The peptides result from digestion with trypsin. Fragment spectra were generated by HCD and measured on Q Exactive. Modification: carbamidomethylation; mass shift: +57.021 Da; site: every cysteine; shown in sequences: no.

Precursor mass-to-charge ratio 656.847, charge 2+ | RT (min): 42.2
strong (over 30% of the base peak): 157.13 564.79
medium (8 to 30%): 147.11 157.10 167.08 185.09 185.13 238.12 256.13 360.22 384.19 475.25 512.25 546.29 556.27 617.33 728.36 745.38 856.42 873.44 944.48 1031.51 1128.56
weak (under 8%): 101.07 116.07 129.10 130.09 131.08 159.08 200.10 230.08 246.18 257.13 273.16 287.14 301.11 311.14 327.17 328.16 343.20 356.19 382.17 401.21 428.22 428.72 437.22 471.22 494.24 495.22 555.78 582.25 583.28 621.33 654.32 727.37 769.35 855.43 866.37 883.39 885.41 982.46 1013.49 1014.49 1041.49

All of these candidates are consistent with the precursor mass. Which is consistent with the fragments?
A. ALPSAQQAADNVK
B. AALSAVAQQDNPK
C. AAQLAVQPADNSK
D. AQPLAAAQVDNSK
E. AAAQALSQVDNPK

Select A (ALPSAQQAADNVK).

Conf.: 99%
Ions assigned: 101.07 = immonium Q, 129.10 = y1-H2O, 130.09 = y1-NH3, 131.08 = int SA-CO, 147.11 = y1, 157.10 = int PS-CO, 157.13 = a2, 159.08 = int SA, 167.08 = int PS-H2O, 185.09 = int PS, 185.13 = b2, 200.10 = int AQ, 230.08 = int DN, 238.12 = int PSA-H2O, 246.18 = y2, 256.13 = int PSA, 257.13 = int QQ, 287.14 = int SAQ, 301.11 = int ADN, 328.16 = int AQQ, 343.20 = y3-NH3, 360.22 = y3, 384.19 = int PSAQ, 428.22 = y8-H2O++, 428.72 = y8-H2O++ M+1, 437.22 = y8++, 475.25 = y4, 512.25 = int PSAQQ, 546.29 = y5, 555.78 = y11-H2O++, 556.27 = y11-NH3++, 564.79 = y11++, 583.28 = int PSAQQA, 617.33 = y6, 621.33 = y12++, 727.37 = y7-H2O, 728.36 = y7-NH3, 745.38 = y7, 855.43 = y8-H2O, 856.42 = y8-NH3, 873.44 = y8, 944.48 = y9, 1013.49 = y10-H2O, 1014.49 = y10-NH3, 1031.51 = y10, 1128.56 = y11